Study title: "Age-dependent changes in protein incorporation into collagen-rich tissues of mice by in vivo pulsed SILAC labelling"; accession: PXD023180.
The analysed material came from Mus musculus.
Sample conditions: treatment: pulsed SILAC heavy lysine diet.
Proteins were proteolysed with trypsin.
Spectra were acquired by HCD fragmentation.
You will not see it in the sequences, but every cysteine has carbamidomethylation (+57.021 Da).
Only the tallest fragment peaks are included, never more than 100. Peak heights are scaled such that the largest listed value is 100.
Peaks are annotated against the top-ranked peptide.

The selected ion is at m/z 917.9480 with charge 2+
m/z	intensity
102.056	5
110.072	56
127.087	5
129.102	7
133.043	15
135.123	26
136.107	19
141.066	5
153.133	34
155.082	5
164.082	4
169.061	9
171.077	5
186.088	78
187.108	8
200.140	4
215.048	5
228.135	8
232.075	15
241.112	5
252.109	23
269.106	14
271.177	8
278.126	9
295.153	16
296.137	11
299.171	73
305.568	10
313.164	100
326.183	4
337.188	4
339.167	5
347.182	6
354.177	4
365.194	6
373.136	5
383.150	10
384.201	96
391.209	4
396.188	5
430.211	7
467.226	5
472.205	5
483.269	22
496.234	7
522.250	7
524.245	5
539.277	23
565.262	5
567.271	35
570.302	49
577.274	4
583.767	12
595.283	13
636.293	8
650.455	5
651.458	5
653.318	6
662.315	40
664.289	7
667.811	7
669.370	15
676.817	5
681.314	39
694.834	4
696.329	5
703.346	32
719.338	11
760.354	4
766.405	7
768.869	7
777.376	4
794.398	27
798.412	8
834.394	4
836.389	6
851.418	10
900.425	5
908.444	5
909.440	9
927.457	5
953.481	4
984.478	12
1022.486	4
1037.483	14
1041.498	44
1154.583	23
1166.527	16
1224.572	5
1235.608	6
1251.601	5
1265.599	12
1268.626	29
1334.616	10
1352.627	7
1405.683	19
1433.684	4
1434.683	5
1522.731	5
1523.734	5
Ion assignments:
  313.16 y2
  384.20 y3
  186.09 b2
  299.17 b3
  110.07 Imm-H
  570.30 y5
  1041.50 y10
  681.31 b6
  567.27 b5
  153.13 y1
  703.35 y13++
  1268.63 y12
  794.40 b7
  135.12 y1-H2O
  252.11 int(HN)
  1154.58 y11
  539.28 a5
  483.27 y4
  1405.68 y13
  136.11 y1-NH3
  1166.53 b11
  295.15 y2-H2O
  232.08 int(AC)
  669.37 y6
  133.04 Imm-C(cam)
  1037.48 b10
  269.11 int(MH)
  1265.60 b12
  583.77 b11++
  984.48 y9
  296.14 y2-NH3
  1334.62 b13-H2O
  851.42 b8
  383.15 int(MHN)
  169.06 b2-NH3
  909.44 precursor-NH3++
  798.41 y7
  228.14 int(NL)
  271.18 a3
  187.11 int(VS)
  496.23 int(NLMH)
  664.29 b6-NH3
  766.41 a7
  667.81 b13-H2O++
  1352.63 b13
  768.87 y14++
  430.21 b4
  365.19 int(HNL)
  653.32 a6
  1523.73 b15 isotope
  927.46 y8
  908.44 b9
  1434.68 b14-H2O isotope
  241.11 int(MH-CO)
  1251.60 y12-NH3
  373.14 int(GGEE)
  676.82 b13++
  1522.73 b15
  102.06 Imm-E
  1433.68 b14-H2O
  777.38 b7-NH3
  200.14 int(NL-CO)
  694.83 y13-NH3++
  760.35 y14-NH3++
  834.39 b8-NH3
Best candidate: ANLMHNLGGEEVSVACK[Label:13C(6)] [0.99]
Calculated monoisotopic mass: 1833.8809 Da
Precursor error: +0.3 ppm
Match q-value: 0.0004
Protein: Alpha-2-HS-glycoprotein (Ahsg, P29699)
Position in protein: 232-248
Taxon: Mus musculus
Measured neutral mass: 1833.881 Da